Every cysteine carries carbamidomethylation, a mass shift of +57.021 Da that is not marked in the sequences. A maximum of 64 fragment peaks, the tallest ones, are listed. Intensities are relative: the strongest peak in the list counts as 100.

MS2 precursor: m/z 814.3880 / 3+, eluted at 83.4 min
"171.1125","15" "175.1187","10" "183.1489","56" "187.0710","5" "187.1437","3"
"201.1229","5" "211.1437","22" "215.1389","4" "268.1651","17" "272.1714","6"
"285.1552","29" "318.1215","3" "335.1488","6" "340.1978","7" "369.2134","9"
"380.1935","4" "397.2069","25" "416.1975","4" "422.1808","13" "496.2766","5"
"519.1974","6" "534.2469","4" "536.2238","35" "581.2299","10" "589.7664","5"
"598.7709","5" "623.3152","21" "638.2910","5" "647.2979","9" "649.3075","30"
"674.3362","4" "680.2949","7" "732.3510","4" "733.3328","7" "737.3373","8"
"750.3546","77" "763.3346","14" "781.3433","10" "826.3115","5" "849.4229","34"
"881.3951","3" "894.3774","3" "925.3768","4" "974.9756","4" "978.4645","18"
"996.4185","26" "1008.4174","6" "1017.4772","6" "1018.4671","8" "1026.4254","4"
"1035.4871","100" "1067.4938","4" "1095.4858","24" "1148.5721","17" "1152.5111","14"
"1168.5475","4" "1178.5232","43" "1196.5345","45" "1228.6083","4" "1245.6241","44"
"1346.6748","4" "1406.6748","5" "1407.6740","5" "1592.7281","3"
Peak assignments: b2 at 171.1125, y1 at 175.1187, internal-PI-CO at 183.1489, internal-GE at 187.0710, internal-TL-CO at 187.1437, internal-VT at 201.1229, internal-PI at 211.1437, internal-TL at 215.1389, internal-PIG at 268.1651, b3 at 285.1552, y2-NH3 at 318.1215, y2 at 335.1488, internal-TPIG at 369.2134, internal-PIGE at 397.2069, b4 at 416.1975, y3 at 422.1808, internal-PIGEV at 496.2766, y4-NH3 at 519.1974, y4 at 536.2238, internal-PSHGSD at 581.2299, b12-H2O 2+ at 589.7664, b12 2+ at 598.7709, y11 2+ at 623.3152, b13-H2O 2+ at 638.2910, b13 2+ at 647.2979, y5 at 649.3075, b15 2+ at 732.3510, y6-NH3 at 733.3328, b7 at 737.3373, y6 at 750.3546, y7 at 849.4229, b9 at 881.3951, y8 at 978.4645, b10 at 996.4185, y9-H2O at 1017.4772, y9-NH3 at 1018.4671, y9 at 1035.4871, a11 at 1067.4938, b11 at 1095.4858, y10 at 1148.5721, a12 at 1168.5475, b12-H2O at 1178.5232, b12 at 1196.5345, y11-NH3 at 1228.6083, y11 at 1245.6241, y12 at 1346.6748, b14 at 1406.6748, b14 isotope at 1407.6740, b16 at 1592.7281
ID: AVNMPSHGSDVTPIGEVTLNSCR (confident, 99%)
Modifications: only the fixed ones
Theoretical neutral mass: 2440.1475 Da
Mass error: -2.2 ppm
Explained intensity: 90%
Protein match: Esterase EstC, putative (SPOA0433, Q5LKE8)
Protein's organism: Ruegeria pomeroyi
Order not fixed by the main ion series: A1-V2, P5-H7, G8-S9

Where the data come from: Species listed for the study: Alteromonas macleodii and Ruegeria pomeroyi DSS-3. Sample details: strain: DSS-3; material: cells; medium: acetate. Proteins were proteolysed with trypsin. The measurements were made on Orbitrap Fusion.